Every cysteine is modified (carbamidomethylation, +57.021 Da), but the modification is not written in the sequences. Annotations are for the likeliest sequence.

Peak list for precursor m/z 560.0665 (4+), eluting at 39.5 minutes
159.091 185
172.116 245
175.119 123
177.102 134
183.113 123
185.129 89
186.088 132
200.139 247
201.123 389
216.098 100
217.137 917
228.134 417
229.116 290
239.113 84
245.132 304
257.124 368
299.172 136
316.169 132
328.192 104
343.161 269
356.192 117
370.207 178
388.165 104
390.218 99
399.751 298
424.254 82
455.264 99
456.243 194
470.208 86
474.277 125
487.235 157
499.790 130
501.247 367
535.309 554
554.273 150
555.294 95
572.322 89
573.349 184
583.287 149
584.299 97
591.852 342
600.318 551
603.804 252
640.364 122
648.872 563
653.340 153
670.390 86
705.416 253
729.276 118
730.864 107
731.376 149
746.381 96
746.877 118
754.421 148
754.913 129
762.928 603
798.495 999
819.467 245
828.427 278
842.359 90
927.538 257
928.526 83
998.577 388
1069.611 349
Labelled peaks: y4 at 474.277; y5 +V at 573.349; y7 +PK at 798.495; y7²⁺ at 399.751; y8 +E at 927.538; y9 +A at 998.577; y9²⁺ at 499.790; y10 +A at 1069.611; y10²⁺ at 535.309; y11²⁺ +L at 591.852; y12²⁺ +N at 648.872; y13²⁺ +I at 705.416; y14²⁺ +D at 762.928; y15²⁺ +L at 819.467; b2 +MI at 245.132; b3 +A at 316.169; b5 +GQ at 501.247; b6 +V at 600.318; b8 +LD at 828.427; y8-H2O²⁺ at 455.264; y12-NH3²⁺ at 640.364; y14-NH3²⁺ at 754.421; b6-NH3 at 583.287; a2 at 217.137; a6 at 572.322; int(IA) at 185.129; int(GQ) at 186.088; int(QV-CO) at 200.139; int(LD-CO) at 201.123; int(QV) at 228.134; int(LD) at 229.116; int(AGQ) at 257.124; int(NLA) at 299.172; int(DIN) at 343.161; int(AGQV) at 356.192; int(IAGQ) at 370.207; int(QVLD) at 456.243
Call: MIAGQVLDINLAAEPKVNRGK, 99%
Mods: none; Elemental formula: C97H169N29O29S; Mass error: +0.3 ppm; Protein match: Heterogeneous nuclear ribonucleoproteins C1/C2 (HNRNPC, P07910); Precursor neutral mass: 2236.237 Da

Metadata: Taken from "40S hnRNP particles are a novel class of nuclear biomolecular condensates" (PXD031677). The sample was prepared from Homo sapiens. Digestion: trypsin.